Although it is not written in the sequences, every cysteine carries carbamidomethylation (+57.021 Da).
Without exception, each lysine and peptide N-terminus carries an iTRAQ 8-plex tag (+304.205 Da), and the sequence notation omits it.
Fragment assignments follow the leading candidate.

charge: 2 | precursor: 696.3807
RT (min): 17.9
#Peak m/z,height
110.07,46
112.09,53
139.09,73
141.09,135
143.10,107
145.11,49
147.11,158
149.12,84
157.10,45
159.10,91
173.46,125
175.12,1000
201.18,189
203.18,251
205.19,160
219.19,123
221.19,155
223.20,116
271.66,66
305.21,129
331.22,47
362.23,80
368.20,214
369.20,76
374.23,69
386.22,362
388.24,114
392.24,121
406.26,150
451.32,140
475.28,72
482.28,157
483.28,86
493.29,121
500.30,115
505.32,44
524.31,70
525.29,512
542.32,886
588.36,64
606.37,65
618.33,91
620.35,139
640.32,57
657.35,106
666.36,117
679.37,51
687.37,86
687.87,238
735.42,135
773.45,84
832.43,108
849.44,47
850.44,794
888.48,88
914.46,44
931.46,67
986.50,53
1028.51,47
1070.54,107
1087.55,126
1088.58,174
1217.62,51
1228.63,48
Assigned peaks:
  175.12 y1 +R
  331.22 y2 +R
  542.32 y4 +PN
  271.66 y4(2+)
  657.35 y5 +D
  986.50 y8 +SLE
  406.26 b1 +T
  493.29 b2 +S
  606.37 b3 +L
  735.42 b4 +E
  850.44 b5 +D
  1217.62 b8 +PNR
  524.31 y4-H2O
  525.29 y4-NH3
  640.32 y5-NH3
  475.28 b2-H2O
  588.36 b3-H2O
  832.43 b5-H2O
  687.37 p-H2O(2+)
  687.87 p-NH3(2+)
  368.20 internal PNR
  112.09 immonium R-NH3
Sequence: TSLEDPNRR, probability 0.99
PTMs: only the fixed ones; Cleavages seen: 7 of 8; Observed mass: 1390.747 Da; Order not shown by the fragments: P6-N7

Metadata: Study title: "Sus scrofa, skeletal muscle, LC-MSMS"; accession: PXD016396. The sample is from Sus scrofa domesticus. Experimental condition: run type: fraction series; strain: Duroc x Landrace x Large White crossbred; material: longissimus dorsi skeletal muscle; multiplexed diets: control (1.31% lysine), lysine deficiency (0.83% lysine), lysine rescue, pooled reference; fraction: 8. Proteolytic enzyme: trypsin. Instrument = Orbitrap Fusion; fragmentation = HCD.